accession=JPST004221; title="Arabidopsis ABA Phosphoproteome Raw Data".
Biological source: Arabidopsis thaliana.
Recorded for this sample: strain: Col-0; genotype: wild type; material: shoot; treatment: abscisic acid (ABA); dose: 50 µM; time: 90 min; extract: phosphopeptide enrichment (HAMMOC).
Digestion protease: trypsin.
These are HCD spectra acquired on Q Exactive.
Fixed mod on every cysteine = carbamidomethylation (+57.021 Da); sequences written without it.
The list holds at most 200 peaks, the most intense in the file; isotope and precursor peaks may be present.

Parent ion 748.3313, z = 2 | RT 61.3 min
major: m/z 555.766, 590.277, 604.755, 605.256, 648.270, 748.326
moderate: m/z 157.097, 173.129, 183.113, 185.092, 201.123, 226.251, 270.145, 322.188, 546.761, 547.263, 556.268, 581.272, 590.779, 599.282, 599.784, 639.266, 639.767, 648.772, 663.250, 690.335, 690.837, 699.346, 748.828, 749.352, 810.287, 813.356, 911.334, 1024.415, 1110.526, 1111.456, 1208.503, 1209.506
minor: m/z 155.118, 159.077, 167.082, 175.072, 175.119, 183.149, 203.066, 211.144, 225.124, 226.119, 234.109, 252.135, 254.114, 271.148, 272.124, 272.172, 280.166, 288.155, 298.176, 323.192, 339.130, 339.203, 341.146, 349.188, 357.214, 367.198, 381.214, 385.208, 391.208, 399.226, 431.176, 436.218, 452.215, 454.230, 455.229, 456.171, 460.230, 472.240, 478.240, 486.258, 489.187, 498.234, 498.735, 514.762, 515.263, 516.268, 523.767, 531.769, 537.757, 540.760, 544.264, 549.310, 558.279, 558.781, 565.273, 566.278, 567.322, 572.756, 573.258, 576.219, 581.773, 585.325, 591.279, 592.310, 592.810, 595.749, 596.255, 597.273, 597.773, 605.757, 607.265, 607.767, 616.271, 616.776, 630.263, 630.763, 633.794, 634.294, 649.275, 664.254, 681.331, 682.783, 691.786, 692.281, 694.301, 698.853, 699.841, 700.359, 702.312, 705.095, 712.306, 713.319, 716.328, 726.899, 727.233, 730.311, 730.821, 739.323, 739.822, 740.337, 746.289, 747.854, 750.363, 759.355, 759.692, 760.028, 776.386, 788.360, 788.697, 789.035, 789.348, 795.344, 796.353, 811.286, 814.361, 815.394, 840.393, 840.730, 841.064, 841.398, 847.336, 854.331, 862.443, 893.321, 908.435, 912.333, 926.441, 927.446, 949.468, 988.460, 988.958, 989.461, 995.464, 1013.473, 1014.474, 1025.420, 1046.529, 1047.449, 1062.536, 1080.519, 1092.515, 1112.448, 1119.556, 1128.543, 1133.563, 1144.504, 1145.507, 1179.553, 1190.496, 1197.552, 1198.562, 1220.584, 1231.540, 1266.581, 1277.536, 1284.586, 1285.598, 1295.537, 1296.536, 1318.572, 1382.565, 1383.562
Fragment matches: y1 +R at 175.119; y2 +F at 322.188; y3 +S[+79.9663] at 489.187; y4 +S at 576.219; y5 +S at 663.250; y6 +M[+15.9949] at 810.287; y7 +T at 911.334; y7 2+ at 456.171; y8 +L at 1024.415; y9 +S at 1111.456; y10 +P at 1208.503; y10 2+ at 604.755; y11 +S at 1295.537; y11 2+ at 648.270; y12 +S at 1382.565; y12 2+ at 691.786; b2 +IS at 201.123; b3 +S at 288.155; b4 +P at 385.208; b5 +S at 472.240; b6 +L at 585.325; y3-H3PO4 at 391.208; y4-H3PO4 at 478.240; y5-H3PO4 at 565.273; y6-H3PO4 at 712.306; y6-CH4SO at 746.289; y7-H3PO4 at 813.356; y7-CH4SO at 847.336; y7-H2O at 893.321; y8-H3PO4 at 926.441; y9-H3PO4 at 1013.473; y9-CH4SO at 1047.449; y10-H3PO4 at 1110.526; y10-CH4SO at 1144.504; y10-H2O at 1190.496; y10-H3PO4 2+ at 555.766; y10-CH4SO 2+ at 572.756; y10-H2O 2+ at 595.749; y11-H3PO4 at 1197.552; y11-CH4SO at 1231.540; y11-H3PO4 2+ at 599.282; y11-CH4SO 2+ at 616.271; y11-H2O 2+ at 639.266; y12-H3PO4 at 1284.586; y12-CH4SO at 1318.572; y12-H2O 2+ at 682.783; b2-H2O at 183.113; b3-H2O at 270.145; b4-H2O at 367.198; b5-H2O at 454.230; b8-H2O at 815.394; b10-H2O at 989.461; a2 at 173.129; a4 at 357.214; p-H3PO4 2+ at 699.346; p-CH4SO 2+ at 716.328; p-H2O 2+ at 739.323; p 2+ at 748.326; SP-CO internal at 157.097; SP-H2O internal at 167.082; SS internal at 175.072; SP internal at 185.092; SSP-H2O internal at 254.114; SSP internal at 272.124; PSL-H2O internal at 280.166; PSL internal at 298.176; PSLT internal at 399.226; b3-H2O isotope at 271.148; y2 isotope at 323.192; b5-H2O isotope at 455.229; y10-H3PO4 2+ isotope at 556.268; y5-H3PO4 isotope at 566.278; y10-CH4SO 2+ isotope at 573.258; y10-H2O 2+ isotope at 596.255; y11-H3PO4 2+ isotope at 599.784; y10 2+ isotope at 605.256; y10 2+ 2nd isotope at 605.757; y11-CH4SO 2+ isotope at 616.776; y11-H2O 2+ isotope at 639.767; y11 2+ isotope at 648.772; y11 2+ 2nd isotope at 649.275; y5 isotope at 664.254; p-H2O 2+ isotope at 739.822; p 2+ isotope at 748.828; y6 isotope at 811.286; y7-H3PO4 isotope at 814.361; y7 isotope at 912.333; y8-H3PO4 isotope at 927.446; y9-H3PO4 isotope at 1014.474; y8 isotope at 1025.420; y10-CH4SO isotope at 1145.507; y11-H3PO4 isotope at 1198.562; y10 isotope at 1209.506; y12-H3PO4 isotope at 1285.598; y11 isotope at 1296.536; y12 isotope at 1383.562
Candidate sequences:
1. ISSPSLTM[+15.9949]SSS[+79.9663]FR: 95%
Modified residues: oxidation on M8 and phosphorylation on S11
Molecular formula: C59H99N16O25PS
Theoretical neutral mass: 1494.6426 Da
Mass error: +3.7 ppm
Bond coverage: 12 of 12
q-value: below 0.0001
Precursor neutral mass: 1494.648 Da
Residues the ladder does not order: none